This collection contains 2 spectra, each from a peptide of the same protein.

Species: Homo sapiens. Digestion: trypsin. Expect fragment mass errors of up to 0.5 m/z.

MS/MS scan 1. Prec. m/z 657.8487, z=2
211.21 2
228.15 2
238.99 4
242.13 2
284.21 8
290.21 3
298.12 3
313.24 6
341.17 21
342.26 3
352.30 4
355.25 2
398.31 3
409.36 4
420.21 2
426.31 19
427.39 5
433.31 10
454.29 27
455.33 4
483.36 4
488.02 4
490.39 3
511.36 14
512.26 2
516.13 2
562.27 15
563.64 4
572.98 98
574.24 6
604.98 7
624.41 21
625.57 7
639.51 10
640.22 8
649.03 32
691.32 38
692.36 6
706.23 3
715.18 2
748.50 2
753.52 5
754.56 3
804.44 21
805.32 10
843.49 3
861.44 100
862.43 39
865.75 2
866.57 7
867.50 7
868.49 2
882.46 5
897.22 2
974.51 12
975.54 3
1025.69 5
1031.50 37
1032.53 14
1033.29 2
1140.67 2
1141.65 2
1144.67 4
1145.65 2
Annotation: 284.21 b3, 290.21 y2, 313.24 a4, 341.17 b4, 426.31 a5, 433.31 y3, 454.29 b5, 455.33 b5 isotope, 483.36 a6, 511.36 b6, 512.26 b6 isotope, 562.27 y4, 572.98 y10++, 624.41 b7, 625.57 b7 isotope, 649.03 prec-H2O++, 691.32 y5, 692.36 y5 isotope, 753.52 b8, 754.56 b8 isotope, 804.44 y6, 805.32 y6 isotope, 843.49 y7-H2O, 861.44 y7, 862.43 y7 isotope, 882.46 b9, 974.51 y8, 975.54 y8 isotope, 1025.69 b10, 1031.50 y9, 1032.53 y9 isotope, 1140.67 b11, 1141.65 b11 isotope, 1144.67 y10, 1145.65 y10 isotope
Possible identities:
#1 AVIGIGIEEE[+14.0157]DR (confidence 90%)

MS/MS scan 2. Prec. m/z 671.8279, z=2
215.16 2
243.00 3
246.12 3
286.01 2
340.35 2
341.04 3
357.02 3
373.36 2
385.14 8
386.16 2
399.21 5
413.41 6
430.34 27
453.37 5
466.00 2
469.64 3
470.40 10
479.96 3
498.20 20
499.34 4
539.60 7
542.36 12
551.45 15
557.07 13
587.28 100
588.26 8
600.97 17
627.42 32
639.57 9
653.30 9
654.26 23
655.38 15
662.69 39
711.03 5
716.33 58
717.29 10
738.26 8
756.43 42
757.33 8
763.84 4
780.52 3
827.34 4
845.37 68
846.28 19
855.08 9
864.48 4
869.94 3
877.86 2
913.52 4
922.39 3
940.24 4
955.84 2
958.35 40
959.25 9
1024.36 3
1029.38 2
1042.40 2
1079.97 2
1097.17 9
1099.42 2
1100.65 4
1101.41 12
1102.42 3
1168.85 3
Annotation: 246.12 y2, 385.14 b4, 386.16 b4 isotope, 470.40 a5, 498.20 b5, 499.34 b5 isotope, 542.36 y9-H2O++, 551.45 y9++, 587.28 y5, 588.26 y5 isotope, 600.97 y10++, 627.42 b6, 662.69 prec-H2O++, 716.33 y6, 717.29 y6 isotope, 738.26 b7-H2O, 756.43 b7, 757.33 b7 isotope, 827.34 y7-H2O, 845.37 y7, 846.28 y7 isotope, 958.35 y8, 959.25 y8 isotope, 1101.41 y9, 1102.42 y9 isotope
Possible identities:
#1 AAVE[+14.0157]LEEPEDAR (confidence 90%)

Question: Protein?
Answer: Pre-mRNA-processing factor 6 (PRPF6, O94906).

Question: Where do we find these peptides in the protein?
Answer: AAVELEEPEDAR (409-420), AVIGIGIEEEDR (528-539).

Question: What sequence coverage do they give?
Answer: Sequence coverage: 24/941 residues, 3%.